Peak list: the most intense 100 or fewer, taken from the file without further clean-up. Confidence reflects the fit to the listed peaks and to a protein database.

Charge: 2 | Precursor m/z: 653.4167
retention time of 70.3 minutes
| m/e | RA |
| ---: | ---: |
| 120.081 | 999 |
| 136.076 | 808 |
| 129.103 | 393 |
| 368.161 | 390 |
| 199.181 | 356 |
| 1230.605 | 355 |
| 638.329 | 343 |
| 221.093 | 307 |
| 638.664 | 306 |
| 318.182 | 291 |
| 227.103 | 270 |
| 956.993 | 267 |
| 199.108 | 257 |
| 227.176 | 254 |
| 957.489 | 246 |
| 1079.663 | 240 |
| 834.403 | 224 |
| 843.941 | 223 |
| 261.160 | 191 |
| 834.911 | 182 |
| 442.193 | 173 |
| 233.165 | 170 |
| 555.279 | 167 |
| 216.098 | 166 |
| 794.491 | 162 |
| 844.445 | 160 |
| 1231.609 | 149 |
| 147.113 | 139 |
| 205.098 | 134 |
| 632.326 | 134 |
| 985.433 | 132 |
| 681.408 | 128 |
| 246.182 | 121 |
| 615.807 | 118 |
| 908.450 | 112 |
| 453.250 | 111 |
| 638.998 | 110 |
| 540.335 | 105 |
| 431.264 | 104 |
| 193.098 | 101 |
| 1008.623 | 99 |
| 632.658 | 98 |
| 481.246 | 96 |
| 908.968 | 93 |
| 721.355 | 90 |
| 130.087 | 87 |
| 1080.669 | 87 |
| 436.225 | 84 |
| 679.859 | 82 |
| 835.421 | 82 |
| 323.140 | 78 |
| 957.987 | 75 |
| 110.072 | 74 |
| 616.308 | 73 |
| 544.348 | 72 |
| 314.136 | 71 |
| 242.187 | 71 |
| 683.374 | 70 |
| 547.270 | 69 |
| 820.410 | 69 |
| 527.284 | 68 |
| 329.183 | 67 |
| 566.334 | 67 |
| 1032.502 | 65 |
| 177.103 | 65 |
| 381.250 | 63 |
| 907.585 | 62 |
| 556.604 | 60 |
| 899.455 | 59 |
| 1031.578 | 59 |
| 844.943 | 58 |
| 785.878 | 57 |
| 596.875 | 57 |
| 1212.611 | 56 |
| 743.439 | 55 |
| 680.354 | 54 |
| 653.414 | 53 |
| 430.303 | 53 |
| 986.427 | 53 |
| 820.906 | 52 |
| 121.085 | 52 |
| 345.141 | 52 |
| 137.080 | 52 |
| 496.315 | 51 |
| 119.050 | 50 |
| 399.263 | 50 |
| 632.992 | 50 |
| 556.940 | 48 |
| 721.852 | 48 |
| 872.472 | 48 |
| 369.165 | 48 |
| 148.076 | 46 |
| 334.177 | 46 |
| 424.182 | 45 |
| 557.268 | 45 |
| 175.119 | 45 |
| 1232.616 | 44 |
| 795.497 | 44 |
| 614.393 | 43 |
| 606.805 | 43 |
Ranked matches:
1) ILATILHLGNLK: 99%
Modifications: none
Chemical formula: C61H108N16O15
Calculated monoisotopic mass: 1304.8180 Da
Intensity explained: 20%
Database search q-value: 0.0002
From protein: Unconventional myosin-Id (myo1d, E7F9L8)
Species: Danio rerio
Observed mass: 1304.819 Da
Fragment ions: y1+ (147.113), y4+ (431.264), y5+ (544.348), y6+ (681.408), y7+ (794.491), y9+ (1008.623), y10+ (1079.663), y10++ (540.335), y11++ (596.875), b2+ (227.176), b4+ (399.263), y1-H2O+ (129.103), y1-NH3+ (130.087), y2-H2O+ (242.187), b4-H2O+ (381.250), a2+ (199.181), prec++ (653.414), immonium H (110.072), y7+ M+1 (795.497), y10+ M+1 (1080.669)

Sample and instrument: The sample was taken from Danio rerio. Enzymatic digestion was performed using trypsin. Fragmentation was carried out by HCD, with Q Exactive HF as the instrument.